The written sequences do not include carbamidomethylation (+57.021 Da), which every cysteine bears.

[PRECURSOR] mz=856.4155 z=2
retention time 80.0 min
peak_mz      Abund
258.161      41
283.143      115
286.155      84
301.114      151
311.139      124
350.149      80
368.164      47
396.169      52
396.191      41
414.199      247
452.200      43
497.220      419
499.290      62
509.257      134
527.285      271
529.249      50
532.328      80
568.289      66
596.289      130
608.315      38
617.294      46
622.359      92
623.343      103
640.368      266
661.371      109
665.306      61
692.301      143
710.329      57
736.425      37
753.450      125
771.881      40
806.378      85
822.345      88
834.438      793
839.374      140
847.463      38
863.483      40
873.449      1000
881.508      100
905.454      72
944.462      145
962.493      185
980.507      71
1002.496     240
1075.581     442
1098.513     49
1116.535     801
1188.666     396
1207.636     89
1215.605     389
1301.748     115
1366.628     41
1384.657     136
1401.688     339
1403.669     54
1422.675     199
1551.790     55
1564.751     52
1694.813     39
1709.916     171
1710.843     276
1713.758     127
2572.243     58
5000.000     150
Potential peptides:
#1 FYWVNEPDELMIR	firm, 99%
Modified residues: none
Molecular formula: C80H114N18O22S
Mass error: +5.2 ppm
Precursor neutral mass: 1710.816 Da
Stretches of unproven order: P7-D8, L10-R13
Explained peaks: y4 = 532.328, y5 = 661.371, y7 = 873.449, y8 = 1002.496, y9 = 1116.535, y10 = 1215.605, y11 = 1401.688, y12 = 1564.751, b2 = 311.139, b3 = 497.220, b4 = 596.289, b5 = 710.329, b6 = 839.374, y11-NH3 = 1384.657, b6-NH3 = 822.345, a2 = 283.143, a4 = 568.289, internal WV-CO = 258.161, internal WV = 286.155, internal YW = 350.149

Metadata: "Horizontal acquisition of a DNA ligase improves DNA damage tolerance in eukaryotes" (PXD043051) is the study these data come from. The sample is from Adineta vaga. Experimental condition: material: whole animal soluble protein extract. Proteins were cut into peptides with trypsin. Spectrometer: timsTOF Pro.